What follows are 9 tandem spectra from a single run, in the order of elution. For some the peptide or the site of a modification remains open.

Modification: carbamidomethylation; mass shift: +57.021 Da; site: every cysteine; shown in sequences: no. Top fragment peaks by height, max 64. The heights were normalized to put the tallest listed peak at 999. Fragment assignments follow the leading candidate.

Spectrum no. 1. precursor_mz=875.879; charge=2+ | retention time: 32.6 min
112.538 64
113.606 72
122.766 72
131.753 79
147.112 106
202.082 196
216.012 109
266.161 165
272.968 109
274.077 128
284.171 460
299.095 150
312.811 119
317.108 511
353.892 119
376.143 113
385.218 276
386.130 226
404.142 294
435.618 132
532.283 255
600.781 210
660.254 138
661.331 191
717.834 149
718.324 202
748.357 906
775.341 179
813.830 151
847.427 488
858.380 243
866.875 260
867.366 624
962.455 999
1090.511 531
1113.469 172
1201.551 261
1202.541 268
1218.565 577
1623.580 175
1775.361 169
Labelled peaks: [(147.112, "y1 +K"), (284.171, "y2 +H"), (385.218, "y3 +T"), (532.283, "y4 +F"), (661.331, "y5 +E"), (748.357, "y6 +S"), (847.427, "y7 +V"), (962.455, "y8 +D"), (1090.511, "y9 +Q"), (1218.565, "y10 +Q"), (717.834, "y12++ +SQ[Deamidated]"), (775.341, "y13++ +D"), (202.082, "b2 +SN"), (317.108, "b3 +D"), (404.142, "b4 +S"), (266.161, "y2-H2O"), (1201.551, "y10-NH3"), (600.781, "y10-H2O++"), (299.095, "b3-H2O"), (386.130, "b4-H2O"), (376.143, "a4"), (866.875, "parent-H2O++"), (867.366, "parent-NH3++")]
Matches:
- SNDSQ[Deamidated]QQDVSEFTHK, 0.95
Chemical formula: C71H107N21O31 | Source protein: Ubiquitin carboxyl-terminal hydrolase 25 (USP25, Q9UHP3) | Protein's organism: Homo sapiens

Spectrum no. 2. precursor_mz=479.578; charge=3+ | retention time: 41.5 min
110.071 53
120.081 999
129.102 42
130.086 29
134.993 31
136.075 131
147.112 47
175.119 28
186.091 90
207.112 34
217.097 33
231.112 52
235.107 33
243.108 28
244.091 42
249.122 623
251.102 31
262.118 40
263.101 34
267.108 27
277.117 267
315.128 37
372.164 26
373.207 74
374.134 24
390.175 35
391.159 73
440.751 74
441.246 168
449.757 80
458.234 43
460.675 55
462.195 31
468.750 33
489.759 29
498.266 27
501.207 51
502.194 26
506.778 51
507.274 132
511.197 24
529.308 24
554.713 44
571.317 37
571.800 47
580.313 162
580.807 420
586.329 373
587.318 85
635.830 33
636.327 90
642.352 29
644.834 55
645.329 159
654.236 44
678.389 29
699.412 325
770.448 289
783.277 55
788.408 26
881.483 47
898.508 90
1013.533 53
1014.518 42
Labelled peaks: [(147.112, "y1 +K"), (373.207, "y3 +PE"), (529.308, "y4 +R"), (586.329, "y5 +G"), (699.412, "y6 +L"), (770.448, "y7 +A"), (898.508, "y8 +Q"), (449.757, "y8++"), (1013.533, "y9 +N[Deamidated]"), (507.274, "y9++"), (580.807, "y10++ +F"), (645.329, "y11++ +E"), (277.117, "b2 +FE"), (129.102, "y1-H2O"), (130.086, "y1-NH3"), (881.483, "y8-NH3"), (440.751, "y8-H2O++"), (441.246, "y8-NH3++"), (498.266, "y9-H2O++"), (571.800, "y10-H2O++"), (249.122, "a2"), (235.107, "int FN[Deamidated]-CO"), (244.091, "int N[Deamidated]Q"), (263.101, "int FN[Deamidated]"), (315.128, "int N[Deamidated]QA"), (391.159, "int FN[Deamidated]Q"), (462.195, "int FN[Deamidated]QA"), (120.081, "imm(F)")]
Matches:
- FEFN[Deamidated]QALGRPEK, 0.90
Chemical formula: C65H97N17O20 | Source protein: Ubiquitin carboxyl-terminal hydrolase 25 (USP25, Q9UHP3) | Protein's organism: Homo sapiens

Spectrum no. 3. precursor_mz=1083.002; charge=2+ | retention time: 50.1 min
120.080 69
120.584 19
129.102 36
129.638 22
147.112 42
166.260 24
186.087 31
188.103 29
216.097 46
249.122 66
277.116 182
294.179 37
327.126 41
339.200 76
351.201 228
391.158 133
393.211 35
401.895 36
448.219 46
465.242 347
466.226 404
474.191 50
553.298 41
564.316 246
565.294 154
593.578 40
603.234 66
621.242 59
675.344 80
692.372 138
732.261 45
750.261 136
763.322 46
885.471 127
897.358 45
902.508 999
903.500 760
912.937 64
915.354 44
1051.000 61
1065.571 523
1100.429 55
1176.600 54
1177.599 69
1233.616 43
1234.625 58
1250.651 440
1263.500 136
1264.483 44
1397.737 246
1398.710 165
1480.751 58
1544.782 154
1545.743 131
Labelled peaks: [(147.112, "y1 +K"), (294.179, "y2 +F"), (351.201, "y3 +G"), (465.242, "y4 +N"), (564.316, "y5 +V"), (692.372, "y6 +Q"), (902.508, "y8 +PL"), (1065.571, "y9 +Y"), (1250.651, "y11 +GQ"), (1397.737, "y12 +F"), (1544.782, "y13 +M[Oxidation]"), (277.116, "b2 +FE"), (391.158, "b3 +N"), (621.242, "b5 +TE"), (915.354, "b7 +M[Oxidation]F"), (1100.429, "b9 +GQ"), (1263.500, "b10 +Y"), (129.102, "y1-H2O"), (448.219, "y4-NH3"), (675.344, "y6-NH3"), (885.471, "y8-NH3"), (1176.600, "y10-NH3"), (1233.616, "y11-NH3"), (1480.751, "y13-CH4SO"), (474.191, "b4-H2O"), (603.234, "b5-H2O"), (897.358, "b7-H2O"), (249.122, "a2"), (1051.000, "parent-CH4SO++"), (186.087, "int GQ"), (188.103, "int NT-CO"), (216.097, "int NT"), (339.200, "int PLQ"), (120.080, "imm(F)"), (1177.599, "y10-NH3 iso1"), (1234.625, "y11-NH3 iso1")]
Matches:
- FENTEM[Oxidation]FGQYPLQVNGFK, 0.99
Chemical formula: C99H141N23O30S | Source protein: Ubiquitin carboxyl-terminal hydrolase 25 (USP25, Q9UHP3) | Protein's organism: Homo sapiens

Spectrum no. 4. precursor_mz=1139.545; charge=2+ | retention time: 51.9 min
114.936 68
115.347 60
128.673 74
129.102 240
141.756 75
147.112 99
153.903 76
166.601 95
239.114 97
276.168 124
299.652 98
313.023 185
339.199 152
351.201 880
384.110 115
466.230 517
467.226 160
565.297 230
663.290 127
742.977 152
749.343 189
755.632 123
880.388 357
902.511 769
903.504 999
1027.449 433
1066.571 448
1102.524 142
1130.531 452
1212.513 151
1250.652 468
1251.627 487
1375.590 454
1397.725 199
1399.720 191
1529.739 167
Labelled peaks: [(147.112, "y1 +K"), (351.201, "y3 +GF"), (466.230, "y4 +N[Deamidated]"), (565.297, "y5 +V"), (903.504, "y8 +PLQ"), (1066.571, "y9 +Y"), (1251.627, "y11 +GQ"), (1529.739, "y13 +MF"), (276.168, "b2 +KF"), (749.343, "b6"), (880.388, "b7 +M"), (1027.449, "b8 +F"), (1212.513, "b10 +GQ"), (1375.590, "b11 +Y"), (129.102, "y1-H2O"), (1130.531, "parent-H2O++"), (339.199, "int PLQ")]
Matches:
- KFENTEMFGQYPLQVN[Deamidated]GFK, 0.99
Chemical formula: C105H152N24O31S | Source protein: Ubiquitin carboxyl-terminal hydrolase 25 (USP25, Q9UHP3) | Protein's organism: Homo sapiens

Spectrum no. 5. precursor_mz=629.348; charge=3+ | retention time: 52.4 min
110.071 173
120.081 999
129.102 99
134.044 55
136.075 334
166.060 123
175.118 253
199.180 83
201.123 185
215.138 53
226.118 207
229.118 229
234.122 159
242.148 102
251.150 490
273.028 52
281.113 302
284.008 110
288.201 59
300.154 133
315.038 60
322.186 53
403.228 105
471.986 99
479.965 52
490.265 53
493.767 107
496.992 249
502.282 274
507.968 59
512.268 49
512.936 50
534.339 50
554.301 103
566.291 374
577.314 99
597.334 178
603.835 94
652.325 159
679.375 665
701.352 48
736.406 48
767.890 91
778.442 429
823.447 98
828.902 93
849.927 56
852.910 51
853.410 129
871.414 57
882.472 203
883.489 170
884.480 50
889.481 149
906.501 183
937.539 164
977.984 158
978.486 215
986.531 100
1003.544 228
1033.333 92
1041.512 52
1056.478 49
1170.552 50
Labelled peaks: [(175.118, "y1 +R"), (403.228, "y3 +LD"), (566.291, "y4 +Y"), (679.375, "y5 +L"), (778.442, "y6 +V"), (906.501, "y7 +Q"), (1003.544, "y8 +P"), (502.282, "y8++"), (251.150, "b2 +IH"), (882.472, "b7"), (490.265, "b8++ +P"), (554.301, "b9++ +Q"), (603.835, "b10++ +V"), (889.481, "y7-NH3"), (986.531, "y8-NH3"), (493.767, "y8-NH3++"), (201.123, "int LD-CO"), (226.118, "int PQ"), (229.118, "int LD"), (110.071, "imm(H)"), (120.081, "imm(F)"), (136.075, "imm(Y)")]
Matches:
- IHNKLEFPQVLYLDR with an M+1 precursor, 0.90
Chemical formula: C88H137N23O23 | Source protein: Ubiquitin carboxyl-terminal hydrolase 25 (USP25, Q9UHP3) | Protein's organism: Homo sapiens

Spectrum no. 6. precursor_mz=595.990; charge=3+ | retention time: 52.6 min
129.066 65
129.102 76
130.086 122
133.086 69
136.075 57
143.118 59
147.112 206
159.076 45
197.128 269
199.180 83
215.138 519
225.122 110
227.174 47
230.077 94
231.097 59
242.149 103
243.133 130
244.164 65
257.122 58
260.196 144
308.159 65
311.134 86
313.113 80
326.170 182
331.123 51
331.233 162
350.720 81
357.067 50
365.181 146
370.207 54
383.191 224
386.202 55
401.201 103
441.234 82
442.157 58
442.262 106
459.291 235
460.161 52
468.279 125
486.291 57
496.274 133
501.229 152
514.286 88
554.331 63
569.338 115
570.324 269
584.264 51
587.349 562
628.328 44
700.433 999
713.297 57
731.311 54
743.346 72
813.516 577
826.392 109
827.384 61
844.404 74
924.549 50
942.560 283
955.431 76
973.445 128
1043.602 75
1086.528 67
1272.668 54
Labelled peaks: [(147.112, "y1 +K"), (260.196, "y2 +L"), (331.233, "y3 +A"), (459.291, "y4 +Q"), (587.349, "y5 +Q"), (700.433, "y6 +L"), (350.720, "y6++"), (813.516, "y7 +I"), (942.560, "y8 +Q[Deamidated]"), (1043.602, "y9 +T"), (1272.668, "y11 +ND"), (243.133, "b2 +EI"), (401.201, "b4 +TG"), (514.286, "b5 +I"), (628.328, "b6 +N"), (844.404, "b8 +DT"), (973.445, "b9 +Q[Deamidated]"), (1086.528, "b10 +I"), (129.102, "y1-H2O"), (130.086, "y1-NH3"), (442.262, "y4-NH3"), (570.324, "y5-NH3"), (225.122, "b2-H2O"), (326.170, "b3-H2O"), (383.191, "b4-H2O"), (496.274, "b5-H2O"), (826.392, "b8-H2O"), (955.431, "b9-H2O"), (215.138, "a2"), (486.291, "a5"), (159.076, "int TG"), (199.180, "int IL-CO"), (227.174, "int IL"), (230.077, "int ND"), (231.097, "int TQ[Deamidated]"), (242.149, "int LQ"), (257.122, "int QQ"), (313.113, "int NDT-H2O"), (331.123, "int NDT"), (370.207, "int LQQ"), (386.202, "int TGIN")]
Matches:
- EITGINDTQ[Deamidated]ILQQALK, 0.99
Chemical formula: C77H132N20O28 | Source protein: Ubiquitin carboxyl-terminal hydrolase 25 (USP25, Q9UHP3) | Protein's organism: Homo sapiens

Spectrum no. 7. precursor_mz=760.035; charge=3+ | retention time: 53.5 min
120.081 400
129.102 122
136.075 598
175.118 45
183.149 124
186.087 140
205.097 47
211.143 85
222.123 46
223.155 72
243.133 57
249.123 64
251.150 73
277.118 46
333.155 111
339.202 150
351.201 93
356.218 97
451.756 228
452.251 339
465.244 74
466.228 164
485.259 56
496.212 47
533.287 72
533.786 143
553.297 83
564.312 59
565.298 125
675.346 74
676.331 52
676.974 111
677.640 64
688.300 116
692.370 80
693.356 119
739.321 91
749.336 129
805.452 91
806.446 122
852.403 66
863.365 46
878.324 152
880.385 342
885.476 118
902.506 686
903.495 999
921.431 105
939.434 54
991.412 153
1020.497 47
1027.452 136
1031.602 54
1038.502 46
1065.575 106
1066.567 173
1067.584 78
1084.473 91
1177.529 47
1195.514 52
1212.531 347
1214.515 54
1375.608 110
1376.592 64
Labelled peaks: [(351.201, "y3 +GFK"), (466.228, "y4 +N[Deamidated]"), (565.298, "y5 +V"), (693.356, "y6 +Q"), (806.446, "y7 +L"), (903.495, "y8 +P"), (452.251, "y8++"), (1066.567, "y9 +Y"), (533.786, "y9++"), (749.336, "b6"), (880.385, "b7 +M"), (1027.452, "b8 +F"), (1084.473, "b9 +G"), (1212.531, "b10 +Q"), (1375.608, "b11 +Y"), (688.300, "b11++"), (129.102, "y1-H2O"), (676.331, "y6-NH3"), (863.365, "b7-NH3"), (1195.514, "b10-NH3"), (183.149, "int PL-CO"), (186.087, "int GQ"), (205.097, "int FG"), (211.143, "int PL"), (249.123, "int FE-CO"), (277.118, "int FE"), (333.155, "int FGQ"), (339.202, "int PLQ"), (553.297, "int PLQVN[Deamidated]"), (120.081, "imm(F)"), (136.075, "imm(Y)")]
Matches:
- KFENTEMFGQYPLQVN[Deamidated]GFK, 0.75
- KFENTEMFGQYPLQVNGFK with an M+1 precursor, 0.20
Source protein: Ubiquitin carboxyl-terminal hydrolase 25 (USP25, Q9UHP3) | Protein's organism: Homo sapiens

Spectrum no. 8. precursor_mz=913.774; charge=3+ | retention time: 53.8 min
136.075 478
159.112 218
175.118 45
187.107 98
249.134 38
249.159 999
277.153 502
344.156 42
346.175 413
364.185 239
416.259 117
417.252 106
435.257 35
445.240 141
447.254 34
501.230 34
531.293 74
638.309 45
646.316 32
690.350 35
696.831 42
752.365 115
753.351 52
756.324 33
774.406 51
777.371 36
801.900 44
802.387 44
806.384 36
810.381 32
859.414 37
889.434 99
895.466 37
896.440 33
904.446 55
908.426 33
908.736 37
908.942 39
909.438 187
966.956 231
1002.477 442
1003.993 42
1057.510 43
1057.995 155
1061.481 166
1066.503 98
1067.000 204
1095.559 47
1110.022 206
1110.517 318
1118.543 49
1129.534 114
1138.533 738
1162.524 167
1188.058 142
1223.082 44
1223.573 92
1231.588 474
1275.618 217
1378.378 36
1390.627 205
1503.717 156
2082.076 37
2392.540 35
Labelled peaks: [(175.118, "y1 +R"), (416.259, "y3 +LQ"), (531.293, "y4 +D"), (646.316, "y5 +D"), (774.406, "y6 +K"), (889.434, "y7 +D"), (1061.481, "y9 +GD"), (1162.524, "y10 +T"), (1275.618, "y11 +L"), (638.309, "y11++"), (1390.627, "y12 +D"), (1503.717, "y13 +I"), (752.365, "y13++"), (801.900, "y14++ +V"), (909.438, "y16++ +TN"), (966.956, "y17++ +D"), (1002.477, "y18++ +A"), (1066.503, "y19++ +Q"), (1110.022, "y20++ +S"), (1138.533, "y21++ +G"), (1188.058, "y22++ +V"), (1231.588, "y23++ +S"), (277.153, "b2 +YI"), (364.185, "b3 +S"), (1057.510, "y19-H2O++"), (1057.995, "y19-NH3++"), (1129.534, "y21-H2O++"), (1223.082, "y23-NH3++"), (346.175, "b3-H2O"), (445.240, "b4-H2O"), (249.159, "a2"), (159.112, "int SV-CO"), (187.107, "int SV"), (344.156, "int GSQA"), (136.075, "imm(Y)"), (1067.000, "y19++ iso1"), (1110.517, "y20++ iso1")]
Matches:
- YISVGSQADTNVIDLTGDDKDDLQR with an M+1 precursor, 0.90
Chemical formula: C114H184N32O46 | Source protein: Ubiquitin carboxyl-terminal hydrolase 25 (USP25, Q9UHP3) | Protein's organism: Homo sapiens

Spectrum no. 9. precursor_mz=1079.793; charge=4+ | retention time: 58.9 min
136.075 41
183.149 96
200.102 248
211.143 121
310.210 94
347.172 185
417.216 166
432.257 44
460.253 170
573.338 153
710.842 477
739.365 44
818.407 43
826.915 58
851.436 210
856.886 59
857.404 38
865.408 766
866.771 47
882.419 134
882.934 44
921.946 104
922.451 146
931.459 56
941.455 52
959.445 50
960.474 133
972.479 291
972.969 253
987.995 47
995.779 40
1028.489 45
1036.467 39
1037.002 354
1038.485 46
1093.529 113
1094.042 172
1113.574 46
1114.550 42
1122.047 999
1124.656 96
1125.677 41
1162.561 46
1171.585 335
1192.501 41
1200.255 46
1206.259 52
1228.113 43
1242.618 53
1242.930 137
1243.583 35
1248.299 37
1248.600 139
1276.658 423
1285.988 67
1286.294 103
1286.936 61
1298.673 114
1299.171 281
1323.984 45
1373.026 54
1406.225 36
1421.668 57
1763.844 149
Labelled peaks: [(417.216, "y3 +NQR"), (1036.467, "y8"), (710.842, "y11++ +LRD"), (865.408, "y14++ +PPD"), (921.946, "y15++ +L"), (972.479, "y16++ +T"), (1037.002, "y17++ +E"), (1093.529, "y18++ +I"), (1122.047, "y19++ +G"), (1171.585, "y20++ +V"), (1228.113, "y21++ +L"), (1276.658, "y22++ +P"), (851.436, "y22+++"), (1162.561, "y30+++"), (1248.299, "y32+++ +QE"), (1285.988, "y33+++ +I"), (200.102, "b2 +AQ"), (347.172, "b3 +F"), (460.253, "b4 +L"), (573.338, "b5 +I"), (739.365, "b12++"), (818.407, "b14++ +TG"), (1763.844, "b15 +Q"), (882.419, "b15++"), (856.886, "y14-NH3++"), (1028.489, "y17-NH3++"), (941.455, "b8-H2O"), (922.451, "b16-NH3++"), (1113.574, "b20-NH3++"), (432.257, "a4"), (183.149, "int PL-CO"), (211.143, "int PL"), (310.210, "int PLV")]
Matches:
- AQFLIQEEFNKETGQPLVGIETLPPDLRDFVEEDNQR with an M+1 precursor, 0.90
Chemical formula: C191H296N50O64 | Source protein: Ubiquitin carboxyl-terminal hydrolase 25 (USP25, Q9UHP3) | Protein's organism: Homo sapiens

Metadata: Origin (species): Homo sapiens. Proteins were digested with trypsin. MS/MS fragmentation: HCD.